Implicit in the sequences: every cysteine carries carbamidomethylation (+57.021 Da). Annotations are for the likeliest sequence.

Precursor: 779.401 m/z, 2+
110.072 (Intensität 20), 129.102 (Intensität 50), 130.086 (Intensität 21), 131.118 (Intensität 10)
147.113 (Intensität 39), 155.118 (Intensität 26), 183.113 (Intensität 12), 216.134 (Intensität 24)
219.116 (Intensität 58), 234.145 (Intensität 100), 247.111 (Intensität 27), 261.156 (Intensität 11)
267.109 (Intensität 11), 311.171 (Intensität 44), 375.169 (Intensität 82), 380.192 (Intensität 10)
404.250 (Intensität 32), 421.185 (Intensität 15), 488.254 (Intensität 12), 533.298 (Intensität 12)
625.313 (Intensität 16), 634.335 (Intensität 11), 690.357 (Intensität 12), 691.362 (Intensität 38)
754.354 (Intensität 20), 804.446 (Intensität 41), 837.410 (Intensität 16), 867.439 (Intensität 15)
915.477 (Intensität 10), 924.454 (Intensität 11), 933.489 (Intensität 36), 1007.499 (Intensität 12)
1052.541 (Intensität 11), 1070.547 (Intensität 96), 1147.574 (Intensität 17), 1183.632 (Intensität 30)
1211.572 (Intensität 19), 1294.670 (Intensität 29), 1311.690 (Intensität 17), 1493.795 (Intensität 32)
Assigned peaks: 234.15 -> y2+; 1070.55 -> y10+; 375.17 -> b3+; 219.12 -> a2+; 129.10 -> y1-H2O+; 311.17 -> b3-CH4SO+; 804.45 -> y8+; 147.11 -> y1+; 691.36 -> y7+; 933.49 -> y9+; 404.25 -> y4+; 1183.63 -> y11+; 1294.67 -> y12-NH3+; 247.11 -> b2+; 216.13 -> y2-H2O+; 130.09 -> y1-NH3+; 110.07 -> immonium H; 754.35 -> b6+; 1211.57 -> b11+; 1311.69 -> y12+; 1147.57 -> b11-CH4SO+; 625.31 -> b5+; 867.44 -> b7+; 533.30 -> y5+; 488.25 -> b4+; 690.36 -> b6-CH4SO+; 1007.50 -> b9-H2O+; 183.11 -> b2-CH4SO+; 1052.54 -> y10-H2O+; 924.45 -> b8+; 267.11 -> int. HE; 634.34 -> y6+; 380.19 -> int. IHE; 915.48 -> y9-H2O+
Ranked matches:
- M[Oxidation]VQIHELGTEGISK | almost certain
Modified residues: oxidation on M1 | Elemental formula: C66H112N18O23S | Theoretical neutral mass: 1556.7868 Da | Intensity explained: 90% | Backbone bonds with an ion: 12 of 13 | Neutral mass: 1556.787 Da | Order not shown by the fragments: M1-V2

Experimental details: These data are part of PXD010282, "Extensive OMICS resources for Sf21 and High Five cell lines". Organisms in this study: Spodoptera frugiperda and Trichoplusia ni. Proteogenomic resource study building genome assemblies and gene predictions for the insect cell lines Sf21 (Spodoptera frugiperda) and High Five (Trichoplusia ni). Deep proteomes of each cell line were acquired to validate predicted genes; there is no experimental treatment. Sample details: strain: Sf21; material: cells; extract: tryptic peptides, high pH reversed-phase prefractionated; method: MaxQuant Andromeda peak list, HCD FTMS. For digestion, trypsin was used. Fragments with a clear isotope pattern were recalculated as singly charged ions.